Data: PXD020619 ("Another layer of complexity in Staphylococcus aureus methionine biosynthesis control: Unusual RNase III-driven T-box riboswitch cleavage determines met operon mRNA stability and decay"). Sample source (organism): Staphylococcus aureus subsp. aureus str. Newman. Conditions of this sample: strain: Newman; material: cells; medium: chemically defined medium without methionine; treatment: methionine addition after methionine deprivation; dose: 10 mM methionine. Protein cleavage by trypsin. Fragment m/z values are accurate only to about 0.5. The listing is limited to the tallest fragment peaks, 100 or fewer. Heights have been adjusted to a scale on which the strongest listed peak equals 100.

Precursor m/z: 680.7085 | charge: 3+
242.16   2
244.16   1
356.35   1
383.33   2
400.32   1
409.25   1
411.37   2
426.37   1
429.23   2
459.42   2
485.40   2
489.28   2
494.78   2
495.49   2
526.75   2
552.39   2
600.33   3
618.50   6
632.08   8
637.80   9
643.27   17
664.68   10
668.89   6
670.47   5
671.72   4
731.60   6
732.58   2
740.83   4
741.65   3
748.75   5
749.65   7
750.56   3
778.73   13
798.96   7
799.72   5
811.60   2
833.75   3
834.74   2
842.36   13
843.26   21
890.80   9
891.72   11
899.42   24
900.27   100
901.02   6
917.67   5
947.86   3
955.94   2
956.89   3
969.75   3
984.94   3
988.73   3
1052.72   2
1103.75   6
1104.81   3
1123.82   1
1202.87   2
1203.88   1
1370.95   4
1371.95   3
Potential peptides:
1) IKNEGQPAVDAWLETLKK (prob. 0.99)
Calculated mass: 2039.1051 Da | Matched intensity: 57% | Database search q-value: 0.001 | Source protein: Oligopeptidase F (pepF, A0A0H3KGB8) | Position in protein: 538-555 | Taxon: Staphylococcus aureus | Measured neutral mass: 2039.104 Da | Order taken from the database: G5-Q6, E14-K17
Fragment ions: {"y16 2+": 900.27, "y15 2+": 843.26, "y17 3+": 643.27, "y14 2+": 778.73, "y11 2+": 637.80, "y6": 731.60, "y9": 1103.75, "y5": 618.50, "y7": 917.67, "b6": 670.47, "y12": 1370.95, "y12 M+1": 1371.95, "b17 2+": 947.86, "y9 M+1": 1104.81, "y8": 988.73, "b2": 242.16, "y10": 1202.87, "y9 2+": 552.39, "b10": 1052.72, "b4": 485.40, "y6 M+1": 732.58, "b3": 356.35, "y10 M+1": 1203.88}